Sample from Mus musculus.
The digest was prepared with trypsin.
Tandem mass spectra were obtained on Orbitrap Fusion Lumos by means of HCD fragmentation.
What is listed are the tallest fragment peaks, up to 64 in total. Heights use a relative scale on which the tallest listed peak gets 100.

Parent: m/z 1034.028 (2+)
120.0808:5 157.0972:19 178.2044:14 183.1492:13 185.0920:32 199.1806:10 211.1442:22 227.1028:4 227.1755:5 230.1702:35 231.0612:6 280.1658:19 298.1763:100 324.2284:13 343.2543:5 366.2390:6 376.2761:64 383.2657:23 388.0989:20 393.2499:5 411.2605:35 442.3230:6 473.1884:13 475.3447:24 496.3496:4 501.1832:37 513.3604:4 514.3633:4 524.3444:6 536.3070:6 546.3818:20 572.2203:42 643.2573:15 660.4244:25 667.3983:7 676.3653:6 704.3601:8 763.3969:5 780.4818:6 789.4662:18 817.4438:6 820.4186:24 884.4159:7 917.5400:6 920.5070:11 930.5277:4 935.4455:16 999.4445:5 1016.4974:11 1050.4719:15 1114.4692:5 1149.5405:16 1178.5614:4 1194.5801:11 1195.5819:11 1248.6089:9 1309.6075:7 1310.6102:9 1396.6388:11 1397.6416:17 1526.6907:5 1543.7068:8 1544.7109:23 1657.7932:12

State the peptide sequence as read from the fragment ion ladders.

Given a precursor m/z of 1034.028 and a charge of 2+, the neutral mass equals 2066.041 Da.

Here is the y series, read from the C-terminus and starting from water plus a proton (19.018):
y1 376.2761: +357.2583 = K(+229.16)
y2 475.3447: +99.0686 = V
y3 546.3818: +71.0371 = A
y4 660.4244: +114.0426 = N
y5 789.4662: +129.0418 = E
y6 920.5070: +131.0408 = M
y8 1194.5801: +274.0731 = possibly C(+57.02) + N (order not shown)
y9 1309.6075: +115.0274 = D
y10 1396.6388: +87.0313 = S
y11 1543.7068: +147.0680 = F
What remains between the final y ion and the whole peptide (MH+)? 523.34 = residues left unassigned

b series, N-terminal end first, starting from the mass of a proton (1.007):
b2 185.0920: +184.0847 = possibly P + S (order not shown)
b3 298.1763: +113.0843 = L/I
b4 411.2605: +113.0842 = L/I
b5 524.3444: +113.0839 = L/I

Partial sequence: (184.0847 Da)LLLFSD(274.0731 Da)MENAVK[TMT6plex]. Mass does not tell L from I, so L stands for either.

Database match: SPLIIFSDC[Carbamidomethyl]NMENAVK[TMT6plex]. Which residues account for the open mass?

SP weighs 184.085, for the gap of 184.0847.
C[Carbamidomethyl]N weighs 274.074, for the gap of 274.0731.
Peptide mass: 2066.038 Da (calculated).

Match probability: 0.99
Fragment ions:
y1: 376.28
y2: 475.34
y3: 546.38
y4: 660.42
y5: 789.47
y6: 920.51
y8: 1194.58
y9: 1309.61
y10: 1396.64
y11: 1543.71
b2: 185.09
b3: 298.18
b4: 411.26
b5: 524.34
y11-17: 1526.69
b3-18: 280.17
b4-18: 393.25
a2: 157.10
a4: 383.27
a5: 496.35
int PL-28: 183.15
int LI-28: 199.18
int PL: 211.14
int LI: 227.18
int PLI: 324.23
imm(F): 120.08
cleaved tag: 230.17
y8 M+1: 1195.58
y9 M+1: 1310.61
y10 M+1: 1397.64